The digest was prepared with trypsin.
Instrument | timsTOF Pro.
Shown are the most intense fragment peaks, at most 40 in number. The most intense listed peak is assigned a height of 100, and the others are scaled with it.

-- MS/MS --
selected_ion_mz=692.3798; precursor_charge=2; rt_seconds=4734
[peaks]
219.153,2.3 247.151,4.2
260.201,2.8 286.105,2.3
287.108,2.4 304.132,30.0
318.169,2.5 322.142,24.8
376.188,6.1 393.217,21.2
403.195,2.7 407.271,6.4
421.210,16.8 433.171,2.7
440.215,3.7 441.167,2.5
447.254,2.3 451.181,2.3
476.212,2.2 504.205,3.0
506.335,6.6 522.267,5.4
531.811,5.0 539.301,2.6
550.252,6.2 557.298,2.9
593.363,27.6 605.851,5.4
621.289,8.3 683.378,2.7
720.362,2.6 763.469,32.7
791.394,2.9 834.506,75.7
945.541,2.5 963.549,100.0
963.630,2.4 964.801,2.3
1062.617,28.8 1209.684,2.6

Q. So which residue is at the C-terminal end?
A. Lysine, i.e. K.

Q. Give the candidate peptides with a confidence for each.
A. SSFVEAAVSVFLK
Confidence in the match: 99%

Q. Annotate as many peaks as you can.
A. y2 = 260.201, b3-H2O = 304.132, b3 = 322.142, internal FVE = 376.188, b4-H2O = 403.195, y3 = 407.271, b4 = 421.210, y4 = 506.335, y10++ = 531.811, b5 = 550.252, y5 = 593.363, b6 = 621.289, precursor-H2O++ = 683.378, y7 = 763.469, b8 = 791.394, y8 = 834.506, y9-H2O = 945.541, y9 = 963.549, y10 = 1062.617, y11 = 1209.684